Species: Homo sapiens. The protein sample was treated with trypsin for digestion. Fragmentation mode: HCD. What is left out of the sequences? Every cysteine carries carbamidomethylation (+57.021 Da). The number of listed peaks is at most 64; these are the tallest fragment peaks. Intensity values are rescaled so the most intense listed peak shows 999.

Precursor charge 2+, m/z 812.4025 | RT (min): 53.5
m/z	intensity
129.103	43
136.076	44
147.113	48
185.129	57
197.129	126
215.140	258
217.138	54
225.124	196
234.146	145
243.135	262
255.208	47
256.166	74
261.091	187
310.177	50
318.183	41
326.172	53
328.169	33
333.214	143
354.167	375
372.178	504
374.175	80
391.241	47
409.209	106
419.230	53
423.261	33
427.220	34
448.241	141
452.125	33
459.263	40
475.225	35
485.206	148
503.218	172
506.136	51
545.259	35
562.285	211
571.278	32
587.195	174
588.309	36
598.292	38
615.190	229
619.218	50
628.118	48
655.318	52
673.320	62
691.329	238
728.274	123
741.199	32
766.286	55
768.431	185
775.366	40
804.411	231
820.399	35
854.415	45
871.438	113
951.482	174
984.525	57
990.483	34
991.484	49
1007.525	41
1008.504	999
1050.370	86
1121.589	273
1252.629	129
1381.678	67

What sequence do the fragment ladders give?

The uncharged mass of the precursor at m/z 812.4025 (2+) is 1622.790 Da.

In the y series, reading runs from the C-terminus and begins at water plus a proton (19.018):
y1 147.113: +128.095 = K
y2 234.146: +87.033 = S
y3 333.214: +99.068 = V
y4 448.241: +115.027 = possibly D
y5 562.285: +114.044 = N
y6 691.329: +129.044 = E
y7 804.411: +113.082 = L/I
y8 951.482: +147.071 = F
y9 1008.504: +57.022 = G
y10 1121.589: +113.085 = L/I
y11 1252.629: +131.040 = M
y12 1381.678: +129.049 = E
Between the last y ion and the whole peptide (MH+): 242.12 = a gap, perhaps E + L/I, or K + N, or N + Q

From the N-terminus, the b series, with one proton (1.007) as its origin:
b2 243.135: +242.128 = a gap, perhaps E + L/I, or K + N
b3 372.178: +129.043 = E
b4 503.218: +131.040 = M
b6 673.320: +170.102 = a gap, perhaps A + V, or G + L/I
b7 820.399: +147.079 = F

Sequence with mass gaps: [gap 242.128]EMLGFLEN[gap 115.027]VSK. L = Leu or Ile.

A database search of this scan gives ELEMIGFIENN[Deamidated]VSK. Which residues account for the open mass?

The gap of 242.128 is EL, calculated 242.127.
The gap of 115.027 is N[Deamidated], calculated 115.027.
Calculated mass 1622.786 Da; observed 1622.790 Da.

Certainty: 95%
What each peak is:
1008.504: y9
372.178: b3
354.167: b3-18
1121.589: y10
243.135: b2
215.140: a2
691.329: y6
804.411: y7
562.285: y5
225.124: b2-18
261.091: internal EM
951.482: y8
503.218: b4
485.206: b4-18
234.146: y2
333.214: y3
448.241: y4
1252.629: y11
374.175: internal LEM
1381.678: y12
673.320: b6
655.318: b6-18
991.484: y9-17
147.113: y1
129.103: y1-18
318.183: internal IGF
598.292: b5-18
820.399: b7
475.225: a4
545.259: y5-17